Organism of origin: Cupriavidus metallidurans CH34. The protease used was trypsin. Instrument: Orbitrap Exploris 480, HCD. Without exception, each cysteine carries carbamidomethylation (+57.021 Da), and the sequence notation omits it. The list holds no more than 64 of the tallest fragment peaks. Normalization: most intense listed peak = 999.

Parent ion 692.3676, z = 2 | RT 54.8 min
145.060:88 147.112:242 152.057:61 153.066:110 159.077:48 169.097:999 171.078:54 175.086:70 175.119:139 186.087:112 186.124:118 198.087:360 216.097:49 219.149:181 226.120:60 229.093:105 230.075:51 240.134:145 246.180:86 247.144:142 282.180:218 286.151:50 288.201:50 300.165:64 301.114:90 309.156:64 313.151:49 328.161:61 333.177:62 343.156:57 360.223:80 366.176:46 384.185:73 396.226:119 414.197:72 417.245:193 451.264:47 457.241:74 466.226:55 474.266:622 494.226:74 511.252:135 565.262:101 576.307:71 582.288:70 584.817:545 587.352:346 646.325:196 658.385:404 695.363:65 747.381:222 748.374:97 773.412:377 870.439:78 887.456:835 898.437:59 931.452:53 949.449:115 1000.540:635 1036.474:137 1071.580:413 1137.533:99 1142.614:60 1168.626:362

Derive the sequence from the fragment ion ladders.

With m/z 692.3676 and charge 2+, the precursor has a neutral mass of 1382.721 Da.

y series | from C-terminus | start H2O + H+ (19.018):
y1 147.112: +128.094 = K
y2 246.180: +99.068 = V
y3 360.223: +114.043 = N
y4 417.245: +57.022 = G
y5 474.266: +57.021 = G
y6 587.352: +113.086 = L/I
y7 658.385: +71.033 = A
y8 773.412: +115.027 = D
y9 887.456: +114.044 = N
y10 1000.540: +113.084 = L/I
y11 1071.580: +71.040 = A
y12 1168.626: +97.046 = P
Delta (MH+ - last y): 215.10 = a gap that could be N + T, or Q + S

From the N-terminus, the b series, with one proton (1.007) as its origin:
b2 145.060: +144.053 = a gap that could be G + S
b3 216.097: +71.037 = A
b4 313.151: +97.054 = P
b5 384.185: +71.034 = A

That gives [144.053]APALNDALGGNVK; these steps do not settle the rest. L is written for L/I.

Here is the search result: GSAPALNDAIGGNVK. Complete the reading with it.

GS weighs 144.053, for the gap of 144.053.
Total: 1382.715 Da calculated, 1382.721 Da from the precursor.

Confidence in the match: 99%
Peak labels: 147.112 [y1], 246.180 [y2], 360.223 [y3], 417.245 [y4], 474.266 [y5], 587.352 [y6], 658.385 [y7], 773.412 [y8], 887.456 [y9], 1000.540 [y10], 1071.580 [y11], 1168.626 [y12], 584.817 [y12^2+], 145.060 [b2], 216.097 [b3], 313.151 [b4], 384.185 [b5], 457.241 [y5-NH3], 576.307 [y12-NH3^2+], 198.087 [b3-H2O], 366.176 [b5-H2O], 159.077 [internal SA], 169.097 [internal AP], 229.093 [internal GGN], 230.075 [internal ND], 240.134 [internal APA], 282.180 [internal PAL], 301.114 [internal NDA], 328.161 [internal GGNV], 396.226 [internal PALN], 414.197 [internal ALND], 511.252 [internal PALND], 582.288 [internal PALNDA]